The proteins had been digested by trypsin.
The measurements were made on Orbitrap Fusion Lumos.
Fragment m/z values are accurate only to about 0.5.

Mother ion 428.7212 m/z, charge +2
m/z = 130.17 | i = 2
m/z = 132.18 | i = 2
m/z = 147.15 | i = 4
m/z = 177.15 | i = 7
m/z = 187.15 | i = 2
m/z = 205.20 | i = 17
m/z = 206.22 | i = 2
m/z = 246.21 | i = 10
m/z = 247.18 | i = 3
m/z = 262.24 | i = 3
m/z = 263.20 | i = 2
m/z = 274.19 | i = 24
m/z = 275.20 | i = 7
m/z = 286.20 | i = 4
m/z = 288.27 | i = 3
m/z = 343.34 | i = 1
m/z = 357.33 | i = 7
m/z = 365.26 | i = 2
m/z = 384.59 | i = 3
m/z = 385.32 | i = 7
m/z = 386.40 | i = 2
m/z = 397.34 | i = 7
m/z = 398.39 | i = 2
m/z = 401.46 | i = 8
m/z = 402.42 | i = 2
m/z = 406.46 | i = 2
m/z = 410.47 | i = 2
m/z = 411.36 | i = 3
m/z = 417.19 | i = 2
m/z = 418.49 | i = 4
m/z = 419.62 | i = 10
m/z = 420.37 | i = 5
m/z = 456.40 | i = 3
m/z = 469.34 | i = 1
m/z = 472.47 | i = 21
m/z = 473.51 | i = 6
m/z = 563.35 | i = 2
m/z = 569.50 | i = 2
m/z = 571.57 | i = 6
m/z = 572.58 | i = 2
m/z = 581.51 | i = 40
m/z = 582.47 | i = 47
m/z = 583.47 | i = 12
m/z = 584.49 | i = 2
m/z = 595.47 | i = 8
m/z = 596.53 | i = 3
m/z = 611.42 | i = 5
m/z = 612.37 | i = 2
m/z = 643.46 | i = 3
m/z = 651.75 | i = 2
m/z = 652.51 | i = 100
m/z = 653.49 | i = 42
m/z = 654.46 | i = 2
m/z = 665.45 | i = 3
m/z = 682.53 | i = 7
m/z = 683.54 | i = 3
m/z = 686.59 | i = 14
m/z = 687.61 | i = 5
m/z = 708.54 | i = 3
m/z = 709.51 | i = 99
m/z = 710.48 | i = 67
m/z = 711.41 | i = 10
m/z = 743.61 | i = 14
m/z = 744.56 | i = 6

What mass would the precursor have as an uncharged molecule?
855.428 Da, found by subtracting 1.00728 from the m/z and multiplying the difference by 2.

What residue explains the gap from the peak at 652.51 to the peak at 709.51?
Difference 57.00, in line with glycine (G) (residue mass 57.02).

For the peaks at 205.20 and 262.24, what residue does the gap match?
Subtraction gives 57.04, which matches the residue mass of glycine (G) (57.02).

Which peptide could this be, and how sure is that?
{"FGGYWVK": 0.90}

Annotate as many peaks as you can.
147.15 = y1 +K, 246.21 = y2 +V, 595.47 = y4 +YW, 652.51 = y5 +G, 709.51 = y6 +G, 205.20 = b2 +FG, 262.24 = b3 +G, 611.42 = b5 +YW, 187.15 = b2-H2O, 177.15 = a2, 397.34 = a4, 419.62 = parent-H2O++, 596.53 = y4 isotope, 612.37 = b5 isotope, 653.49 = y5 isotope

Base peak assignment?
m/z 652.51 is labelled y5, which refers to the last 5 residues (GYWVK), charge 1+.

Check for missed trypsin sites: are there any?
Zero missed sites.

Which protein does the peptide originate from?
monodehydroascorbate reductase (NADH) (SELMODRAFT_145962, D8RCP5), residues 380 to 386 (shared; other genes: 1).

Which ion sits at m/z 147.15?
At m/z 147.15 the ion is y1, which denotes the last residue (K), charge 1+.